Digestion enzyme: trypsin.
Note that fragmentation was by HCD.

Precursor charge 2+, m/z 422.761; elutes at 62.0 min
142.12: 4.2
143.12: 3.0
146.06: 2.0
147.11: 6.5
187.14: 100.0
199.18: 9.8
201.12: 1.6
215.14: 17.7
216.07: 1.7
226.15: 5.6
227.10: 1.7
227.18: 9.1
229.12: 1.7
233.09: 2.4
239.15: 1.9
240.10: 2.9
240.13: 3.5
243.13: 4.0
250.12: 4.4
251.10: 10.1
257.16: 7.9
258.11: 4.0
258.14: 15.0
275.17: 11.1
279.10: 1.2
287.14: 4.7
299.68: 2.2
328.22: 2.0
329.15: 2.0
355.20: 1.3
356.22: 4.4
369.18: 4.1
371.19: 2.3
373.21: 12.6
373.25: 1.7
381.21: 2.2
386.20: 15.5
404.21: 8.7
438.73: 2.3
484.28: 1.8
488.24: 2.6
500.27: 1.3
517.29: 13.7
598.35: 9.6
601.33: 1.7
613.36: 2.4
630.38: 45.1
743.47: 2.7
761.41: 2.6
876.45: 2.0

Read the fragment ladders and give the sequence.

The precursor appears at m/z 422.761 with charge 2+; its neutral mass is 843.507 Da.

y series, C-terminal residue first, counted from water plus a proton (19.018):
y1 147.11: +128.09 = K
y2 275.17: +128.06 = Q
y3 404.21: +129.04 = E
y4 517.29: +113.08 = L/I
y5 630.38: +113.09 = L/I
y6 743.47: +113.09 = L/I
From: last y ion; to: whole peptide (MH+); difference: 101.04 = T

b-ion series, N-terminus onward, starting at 1.007 (a proton):
b2 215.14: +214.13 = a gap that may be L/I + T (this step gives no order)
b3 328.22: +113.08 = L/I

Result: TILLEQK, 843.507 Da (calculated). These steps cannot tell L from I.

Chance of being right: 99%
What each peak is: 147.11 = y1 +K, 275.17 = y2 +Q, 404.21 = y3 +E, 517.29 = y4 +L, 630.38 = y5 +L, 743.47 = y6 +I, 215.14 = b2 +TI, 328.22 = b3 +L, 257.16 = y2-H2O, 258.14 = y2-NH3, 386.20 = y3-H2O, 500.27 = y4-NH3, 613.36 = y5-NH3, 187.14 = a2, 199.18 = int IL-CO, 227.18 = int IL, 240.10 = int EQ-H2O, 243.13 = int LE, 258.11 = int EQ, 356.22 = int LLE, 371.19 = int LEQ, 484.28 = int LLEQ